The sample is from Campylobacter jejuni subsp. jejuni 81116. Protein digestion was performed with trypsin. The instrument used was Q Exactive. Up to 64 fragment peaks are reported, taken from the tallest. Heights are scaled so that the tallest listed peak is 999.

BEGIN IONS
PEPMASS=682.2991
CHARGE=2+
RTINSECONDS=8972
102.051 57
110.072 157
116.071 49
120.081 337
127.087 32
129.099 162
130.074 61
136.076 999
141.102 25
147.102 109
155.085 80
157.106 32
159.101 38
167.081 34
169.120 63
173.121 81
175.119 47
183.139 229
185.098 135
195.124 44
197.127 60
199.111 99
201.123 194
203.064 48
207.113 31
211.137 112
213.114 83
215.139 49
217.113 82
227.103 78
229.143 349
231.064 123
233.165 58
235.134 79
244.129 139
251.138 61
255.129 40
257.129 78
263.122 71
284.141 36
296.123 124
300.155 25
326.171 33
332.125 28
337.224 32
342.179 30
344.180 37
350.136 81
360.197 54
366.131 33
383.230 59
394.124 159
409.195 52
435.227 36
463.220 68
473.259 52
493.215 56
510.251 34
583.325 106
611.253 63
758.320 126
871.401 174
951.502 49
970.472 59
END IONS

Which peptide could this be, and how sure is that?
DDYVIFSDIC[Methylthio]K
Reliability: 99%

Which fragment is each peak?
y3 409.195, y5 611.253, y6 758.320, y7 871.401, y8 970.472, b2 231.064, b3 394.124, a2 203.064, a3 366.131, internal FSD-H2O 332.125, internal FSD 350.136, internal IFSD 463.220, imm(F) 120.081, imm(Y) 136.076

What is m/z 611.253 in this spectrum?
It is y5 at m/z 611.253: the last 5 residues (SDICK), charge 1+.

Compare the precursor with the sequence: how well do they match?
Error +0.1 ppm vs. calculated m/z 682.2991.

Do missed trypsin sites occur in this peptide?
No, none.

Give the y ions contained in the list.
y3, y5, y6, y7 and y8.